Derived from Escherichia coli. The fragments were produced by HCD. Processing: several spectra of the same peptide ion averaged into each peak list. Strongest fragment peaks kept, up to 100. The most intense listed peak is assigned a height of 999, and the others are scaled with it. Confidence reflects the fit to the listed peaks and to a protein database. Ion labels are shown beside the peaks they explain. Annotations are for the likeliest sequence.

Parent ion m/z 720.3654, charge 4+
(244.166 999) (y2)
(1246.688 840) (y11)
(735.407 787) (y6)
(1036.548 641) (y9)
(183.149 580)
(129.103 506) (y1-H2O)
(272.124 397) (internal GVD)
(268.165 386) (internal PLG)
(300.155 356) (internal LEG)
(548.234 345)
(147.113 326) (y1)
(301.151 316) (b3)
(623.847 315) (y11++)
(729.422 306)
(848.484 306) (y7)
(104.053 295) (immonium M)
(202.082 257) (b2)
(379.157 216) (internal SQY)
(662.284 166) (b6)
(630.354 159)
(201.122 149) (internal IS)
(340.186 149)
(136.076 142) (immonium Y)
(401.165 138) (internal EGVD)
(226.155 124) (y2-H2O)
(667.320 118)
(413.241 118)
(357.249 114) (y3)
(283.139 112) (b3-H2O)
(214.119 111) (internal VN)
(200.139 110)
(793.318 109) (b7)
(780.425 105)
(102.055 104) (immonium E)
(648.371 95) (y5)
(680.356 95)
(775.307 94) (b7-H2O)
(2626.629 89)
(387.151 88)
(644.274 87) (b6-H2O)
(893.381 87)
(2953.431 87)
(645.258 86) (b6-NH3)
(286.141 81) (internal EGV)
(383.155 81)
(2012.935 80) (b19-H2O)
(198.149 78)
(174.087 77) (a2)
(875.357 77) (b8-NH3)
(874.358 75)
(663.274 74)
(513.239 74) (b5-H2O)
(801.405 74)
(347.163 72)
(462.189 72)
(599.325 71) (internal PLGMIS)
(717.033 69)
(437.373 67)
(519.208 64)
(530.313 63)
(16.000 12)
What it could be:
1) NSVETMMVNLEGVDIPLGMISQYLPK	probable
PTMs: none
Order taken from the database: N1-S2, E4-M6, V8-I15, P16-L17, G18-M19, Q22-Y23